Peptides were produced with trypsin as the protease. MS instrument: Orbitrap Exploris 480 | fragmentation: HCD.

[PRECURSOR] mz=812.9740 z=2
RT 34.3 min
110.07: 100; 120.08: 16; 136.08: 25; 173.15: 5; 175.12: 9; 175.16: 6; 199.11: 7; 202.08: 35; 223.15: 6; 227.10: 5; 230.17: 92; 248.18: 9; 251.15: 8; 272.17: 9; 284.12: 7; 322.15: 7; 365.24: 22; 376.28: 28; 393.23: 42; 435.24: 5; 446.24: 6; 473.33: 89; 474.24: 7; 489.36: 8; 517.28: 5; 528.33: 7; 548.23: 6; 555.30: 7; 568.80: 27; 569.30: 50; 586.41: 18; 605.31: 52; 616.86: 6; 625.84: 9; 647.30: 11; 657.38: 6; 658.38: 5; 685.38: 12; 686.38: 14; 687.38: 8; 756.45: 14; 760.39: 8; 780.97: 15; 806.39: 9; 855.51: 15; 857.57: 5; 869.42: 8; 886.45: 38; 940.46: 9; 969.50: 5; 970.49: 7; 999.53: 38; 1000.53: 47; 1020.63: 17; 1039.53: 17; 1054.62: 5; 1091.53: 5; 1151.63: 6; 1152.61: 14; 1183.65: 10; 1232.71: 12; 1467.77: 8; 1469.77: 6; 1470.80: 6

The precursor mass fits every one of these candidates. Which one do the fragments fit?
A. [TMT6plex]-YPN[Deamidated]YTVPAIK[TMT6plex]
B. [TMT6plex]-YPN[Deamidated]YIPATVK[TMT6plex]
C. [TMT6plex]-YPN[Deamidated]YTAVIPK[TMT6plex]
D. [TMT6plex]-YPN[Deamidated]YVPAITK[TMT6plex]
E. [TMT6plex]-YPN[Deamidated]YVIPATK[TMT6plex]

Answer: C
The b and y ions that match come to 9 for A, 7 for B, 13 for C, 7 for D and 7 for E.

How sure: 98%
Identified fragments: 376.28: y1, 473.33: y2, 586.41: y3, 857.57: y6, 1020.63: y7, 1232.71: y9, 616.86: y9(2+), 393.23: b1, 605.31: b3, 869.42: b5, 940.46: b6, 1039.53: b7, 1152.61: b8, 365.24: a1, 548.23: internal PN[Deamidated]YTA, 647.30: internal PN[Deamidated]YTAV, 136.08: Y immonium, 230.17: tag ion